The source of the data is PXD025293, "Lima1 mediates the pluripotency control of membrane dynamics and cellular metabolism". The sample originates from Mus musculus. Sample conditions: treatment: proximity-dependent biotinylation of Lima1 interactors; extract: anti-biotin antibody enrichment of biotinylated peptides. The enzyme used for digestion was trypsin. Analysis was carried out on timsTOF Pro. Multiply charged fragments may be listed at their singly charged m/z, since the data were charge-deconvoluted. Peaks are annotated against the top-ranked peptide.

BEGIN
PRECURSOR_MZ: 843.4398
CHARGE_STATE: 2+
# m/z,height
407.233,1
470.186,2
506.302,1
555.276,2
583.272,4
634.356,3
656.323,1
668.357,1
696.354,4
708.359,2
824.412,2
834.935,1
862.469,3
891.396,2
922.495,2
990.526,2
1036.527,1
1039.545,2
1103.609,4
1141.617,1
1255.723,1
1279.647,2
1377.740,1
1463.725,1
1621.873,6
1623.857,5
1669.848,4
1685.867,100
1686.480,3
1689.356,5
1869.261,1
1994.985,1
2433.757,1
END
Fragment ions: 407.233: y3 +M(+15.99)LK; 506.302: y4 +V; 634.356: y5 +Q; 862.469: y7 +DI; 990.526: y8 +Q; 1103.609: y9 +L; 470.186: b5; 583.272: b6 +L; 696.354: b7 +L; 824.412: b8 +Q; 1279.647: b12; 555.276: a6; 668.357: a7; 834.935: prec-NH3²⁺; 1685.867: prec
Candidate sequences:
#1 PAGDELLQDIQVM(+15.99)LK (confidence 0.99)
Mods: oxidation on M13 | Elemental formula: C73H124N18O25S | Share of listed intensity explained: 76% | Cleavages seen: 7 of 14 | Taxon: Mus musculus | Precursor neutral mass: 1684.865 Da | Order not shown by the fragments: P1-E5, D9-I10, M13-K15